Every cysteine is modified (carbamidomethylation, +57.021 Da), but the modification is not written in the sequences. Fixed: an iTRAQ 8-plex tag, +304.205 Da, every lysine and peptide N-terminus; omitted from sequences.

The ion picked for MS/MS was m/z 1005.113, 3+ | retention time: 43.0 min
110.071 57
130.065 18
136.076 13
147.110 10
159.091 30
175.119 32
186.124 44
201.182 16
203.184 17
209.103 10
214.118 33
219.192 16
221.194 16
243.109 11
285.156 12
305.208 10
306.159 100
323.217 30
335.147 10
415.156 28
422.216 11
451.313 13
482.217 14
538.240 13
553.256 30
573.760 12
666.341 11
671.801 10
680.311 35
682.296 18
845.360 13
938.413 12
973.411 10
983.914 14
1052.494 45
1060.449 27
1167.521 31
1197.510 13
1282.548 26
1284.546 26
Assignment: NVAHGTDMNDWWDN[+0.9840]GSNQIAFCR
Conf.: 90%
Modified residues: deamidation on N14; Elemental formula: C121[13C]7H185N38[15N]O42S2; Theoretical neutral mass: 3012.3186 Da; Observed mass: 3012.317 Da; Order not fixed by the main ion series: N1-D10, G15-Q18
Assigned peaks: imm. H at 110.07; imm. W at 159.09; y1 at 175.12; y2 at 335.15; y3 at 482.22; y4 at 553.26; y5 at 666.34; b10-NH3 2+ at 671.80; b10 2+ at 680.31; y9 at 1052.49; y10 at 1167.52; y11 at 1282.55

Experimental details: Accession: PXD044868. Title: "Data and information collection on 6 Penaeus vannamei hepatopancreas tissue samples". Sampled organism(s): Penaeus vannamei. The sample: material: hepatopancreas; treatment: white spot syndrome virus infection; time: 12 h post infection. Digestion: trypsin. Spectra were acquired on Q Exactive HF.